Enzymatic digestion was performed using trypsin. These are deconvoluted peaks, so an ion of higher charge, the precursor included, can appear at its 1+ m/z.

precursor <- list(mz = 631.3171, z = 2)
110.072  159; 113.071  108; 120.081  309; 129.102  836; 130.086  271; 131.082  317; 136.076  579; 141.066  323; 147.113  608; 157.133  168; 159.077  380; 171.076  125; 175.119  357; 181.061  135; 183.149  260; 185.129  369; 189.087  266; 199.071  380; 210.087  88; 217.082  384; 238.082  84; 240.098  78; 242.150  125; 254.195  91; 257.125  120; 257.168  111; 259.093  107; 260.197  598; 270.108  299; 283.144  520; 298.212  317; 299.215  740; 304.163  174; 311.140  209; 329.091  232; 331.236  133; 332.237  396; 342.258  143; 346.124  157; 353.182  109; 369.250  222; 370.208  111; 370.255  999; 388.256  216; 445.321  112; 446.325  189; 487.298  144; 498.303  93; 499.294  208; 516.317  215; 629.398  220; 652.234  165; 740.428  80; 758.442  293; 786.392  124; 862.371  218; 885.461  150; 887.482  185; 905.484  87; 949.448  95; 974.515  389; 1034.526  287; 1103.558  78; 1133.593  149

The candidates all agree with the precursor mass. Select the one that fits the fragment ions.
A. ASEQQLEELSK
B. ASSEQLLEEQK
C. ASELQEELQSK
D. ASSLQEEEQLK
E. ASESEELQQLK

E fits best. Ion types: b and y; matched: 4 for A, 4 for B, 4 for C, 5 for D and 10 for E.

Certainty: near certain
Assignments:
ion	m/z
y1	147.113
y2	260.197
y3	388.256
y4	516.317
y5	629.398
y6	758.442
y7	887.482
y8	974.515
y9	1103.558
b2	159.077
y1-H2O	129.102
y1-NH3	130.086
y4-H2O	498.303
y6-H2O	740.428
b2-H2O	141.066
b3-H2O	270.108
a2	131.082
int(ESE)	346.124
int(LQQ)	370.208